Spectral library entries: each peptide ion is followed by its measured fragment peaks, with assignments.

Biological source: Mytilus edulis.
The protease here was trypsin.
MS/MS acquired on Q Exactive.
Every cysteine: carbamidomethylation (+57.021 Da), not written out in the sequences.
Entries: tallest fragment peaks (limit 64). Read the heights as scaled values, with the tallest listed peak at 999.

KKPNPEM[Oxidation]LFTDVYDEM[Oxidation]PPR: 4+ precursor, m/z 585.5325
169.133 | 90
175.118 | 339 y1
181.096 | 97
197.128 | 114
212.103 | 212
215.138 | 101
217.081 | 132
226.118 | 126
227.101 | 90
257.196 | 104 b2
272.171 | 197 y2
279.097 | 180
292.103 | 94
351.212 | 102 y3-H2O
352.197 | 207 y3-NH3
369.224 | 999 y3
374.137 | 171 internal PEM[Oxidation]
450.211 | 90
452.261 | 312 y4-CH4SO
453.257 | 107
468.292 | 130 b4
470.260 | 356
471.262 | 362
477.757 | 145 b8++
487.220 | 87 internal PEM[Oxidation]L
499.296 | 132
501.304 | 90
516.259 | 378 y4
520.212 | 117
537.291 | 102
551.289 | 173 b9++
563.295 | 251
581.305 | 397 y5-CH4SO
645.299 | 423 y5
650.316 | 116 b11-H2O++
659.328 | 447 b11++
667.250 | 283
694.865 | 96
696.328 | 739 y6-CH4SO
699.414 | 105
708.859 | 152 b12++
709.387 | 281
713.381 | 123
742.321 | 93 y6-H2O
760.328 | 760 y6
763.412 | 88
794.481 | 89
822.477 | 185
827.474 | 217
831.466 | 122
841.404 | 150
850.360 | 113
859.391 | 542 y7-CH4SO
883.491 | 120
884.498 | 212
890.497 | 92
891.475 | 150
923.383 | 298 y7
944.565 | 147
951.526 | 260
954.503 | 119 b8
1015.570 | 99
1061.461 | 103
1317.644 | 126 b11
Probability: 99%

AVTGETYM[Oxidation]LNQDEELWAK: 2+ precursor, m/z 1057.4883
146.613 | 51
147.112 | 147 y1
159.091 | 160 imm(W)
168.066 | 96
169.134 | 62
171.112 | 329 b2
175.119 | 142
200.139 | 58 y2-H2O
201.087 | 61
204.086 | 81
210.329 | 52
218.150 | 354 y2
230.080 | 65
237.604 | 60
270.107 | 119 internal TGE-H2O
272.172 | 943
288.118 | 338 internal TGE
311.170 | 87 b4-H2O
360.155 | 107
388.466 | 88
389.165 | 138 internal TGET
404.227 | 799 y3
430.230 | 93
516.216 | 92
517.313 | 152 y4
588.252 | 84
615.262 | 90
646.354 | 112 y5
729.310 | 113
775.403 | 352 y6
890.426 | 451 y7
926.466 | 87
982.454 | 131 b9
1018.487 | 173 y8
1025.472 | 93
1115.502 | 136 y9-NH3
1132.528 | 999 y9
1133.511 | 130
1245.601 | 716 y10
1328.635 | 354
1334.118 | 106
1392.636 | 325 y11
1401.638 | 108
1491.709 | 252 y12-CH4SO
1492.731 | 360
1516.672 | 106
1555.705 | 150 y12
1556.742 | 122
1592.754 | 124 y13-CH4SO
1593.781 | 169
1657.749 | 160
1704.839 | 388
1768.845 | 130
Probability: 99%

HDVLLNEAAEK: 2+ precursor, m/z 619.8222
86.097 | 167 imm(L/I)
101.071 | 35
102.055 | 131 imm(E)
110.071 | 999 imm(H)
111.068 | 22
116.071 | 26
120.080 | 193
126.054 | 23
129.102 | 539 y1-H2O
130.086 | 160 y1-NH3
133.043 | 22
136.075 | 168
138.066 | 33
147.113 | 254 y1
155.117 | 22
157.096 | 29
169.097 | 24
175.118 | 111
181.108 | 90
186.087 | 24
199.072 | 27
217.136 | 30
240.134 | 44
244.092 | 36 internal NE
244.129 | 31
251.102 | 26
253.092 | 378 b2
258.143 | 113 y2-H2O
262.129 | 32
272.120 | 22
276.154 | 100 y2
280.139 | 98
315.129 | 35 internal NEA
328.185 | 45 internal DVL
334.152 | 143 b3-H2O
347.192 | 87 y3
352.160 | 199 b3
375.223 | 23
418.229 | 85 y4
465.247 | 128 b4
472.286 | 32
494.755 | 23
515.176 | 26
547.272 | 36 y5
548.242 | 39
555.315 | 25
560.907 | 23
578.329 | 43 b5
658.250 | 29
661.310 | 89 y6
692.369 | 99 b6
774.391 | 34 y7
819.393 | 24
821.410 | 115 b7
827.367 | 25
887.478 | 97 y8
892.442 | 91 b8
958.423 | 39
959.434 | 42
986.552 | 160 y9
987.540 | 42
1101.586 | 165 y10
1102.569 | 37
1141.484 | 26
Probability: 99%